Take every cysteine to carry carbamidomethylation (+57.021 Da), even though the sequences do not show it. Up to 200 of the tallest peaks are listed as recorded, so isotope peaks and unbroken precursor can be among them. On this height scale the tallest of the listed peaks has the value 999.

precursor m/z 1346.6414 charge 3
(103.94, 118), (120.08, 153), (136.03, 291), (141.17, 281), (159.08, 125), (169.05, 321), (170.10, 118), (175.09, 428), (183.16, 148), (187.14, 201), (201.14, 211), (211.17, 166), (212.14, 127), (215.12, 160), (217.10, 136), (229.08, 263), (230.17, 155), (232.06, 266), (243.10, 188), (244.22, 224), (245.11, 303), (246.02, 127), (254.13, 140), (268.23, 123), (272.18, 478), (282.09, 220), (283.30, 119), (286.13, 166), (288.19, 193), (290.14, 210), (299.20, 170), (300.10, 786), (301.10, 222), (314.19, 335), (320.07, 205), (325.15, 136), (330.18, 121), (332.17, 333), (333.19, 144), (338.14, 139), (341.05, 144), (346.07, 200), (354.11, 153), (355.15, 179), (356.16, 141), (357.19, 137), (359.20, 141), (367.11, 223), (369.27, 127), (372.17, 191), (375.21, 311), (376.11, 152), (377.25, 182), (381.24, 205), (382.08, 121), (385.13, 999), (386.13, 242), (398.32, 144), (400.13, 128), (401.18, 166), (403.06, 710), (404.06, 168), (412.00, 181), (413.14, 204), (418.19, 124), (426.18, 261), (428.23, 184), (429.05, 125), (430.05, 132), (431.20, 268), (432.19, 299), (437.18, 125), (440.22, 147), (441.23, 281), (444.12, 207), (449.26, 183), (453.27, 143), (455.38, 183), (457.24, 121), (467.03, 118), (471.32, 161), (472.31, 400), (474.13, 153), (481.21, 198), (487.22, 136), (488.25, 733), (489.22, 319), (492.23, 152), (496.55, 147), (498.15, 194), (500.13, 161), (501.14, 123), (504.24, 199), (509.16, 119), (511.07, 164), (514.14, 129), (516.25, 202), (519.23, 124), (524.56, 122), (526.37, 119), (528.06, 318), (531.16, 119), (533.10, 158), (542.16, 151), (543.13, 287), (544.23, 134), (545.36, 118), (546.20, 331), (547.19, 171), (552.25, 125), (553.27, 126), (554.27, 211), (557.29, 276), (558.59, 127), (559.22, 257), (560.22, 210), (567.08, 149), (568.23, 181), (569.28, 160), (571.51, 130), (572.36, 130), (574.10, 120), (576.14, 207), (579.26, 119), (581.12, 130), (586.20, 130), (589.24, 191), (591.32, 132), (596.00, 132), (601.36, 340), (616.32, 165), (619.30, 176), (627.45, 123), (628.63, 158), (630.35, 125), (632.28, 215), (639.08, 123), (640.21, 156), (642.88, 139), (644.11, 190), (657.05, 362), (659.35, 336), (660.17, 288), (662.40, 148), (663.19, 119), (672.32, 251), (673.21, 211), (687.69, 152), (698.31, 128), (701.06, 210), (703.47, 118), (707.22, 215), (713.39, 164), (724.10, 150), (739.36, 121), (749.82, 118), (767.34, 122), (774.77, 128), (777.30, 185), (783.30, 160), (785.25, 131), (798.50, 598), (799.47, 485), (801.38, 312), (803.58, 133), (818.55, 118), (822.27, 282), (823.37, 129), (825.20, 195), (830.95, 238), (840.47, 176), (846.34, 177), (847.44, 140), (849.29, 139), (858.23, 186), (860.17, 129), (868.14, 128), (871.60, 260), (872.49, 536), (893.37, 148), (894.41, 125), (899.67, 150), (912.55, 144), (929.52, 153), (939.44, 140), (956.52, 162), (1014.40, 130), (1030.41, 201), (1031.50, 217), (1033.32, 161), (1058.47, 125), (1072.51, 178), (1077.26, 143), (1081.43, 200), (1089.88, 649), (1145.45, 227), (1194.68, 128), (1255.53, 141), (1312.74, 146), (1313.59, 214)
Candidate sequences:
  APMMQTADGQIEESYSISAGLDFPSVGPQHAYLNSIGR [fairly confident, 90%]
PTMs: none
Monoisotopic mass: 4036.8935 Da
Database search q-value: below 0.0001
Neutral mass: 4036.902 Da
Stretches of unproven order: A1-P2, T6-D8, G9-F23, P24-V26, G27-H30, A31-Y32, S35-I36
Fragment matches:
103.94: immonium M
120.08: immonium F
136.03: immonium Y
169.05: b2
175.09: y1
232.06: y2
272.18: a3
282.09: b3-H2O
300.10: b3
413.14: b4-H2O
431.20: b4
432.19: y4
546.20: y5
559.22: b5
657.05: y12^2+
659.35: y6
798.50: y15^2+
846.34: b8
893.37: y8
1014.40: b10-NH3 or y19^2+
1255.53: y11 or b12-H2O
1312.74: y12

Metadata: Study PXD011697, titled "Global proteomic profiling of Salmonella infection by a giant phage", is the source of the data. The sample originates from Salmonella phage SPN3US. Conditions of this sample: material: cells; medium: M9CA medium with glucose. Cleaved with trypsin. The mass spectrometer was Orbitrap Fusion Lumos. Fragment m/z values are accurate only to about 0.5.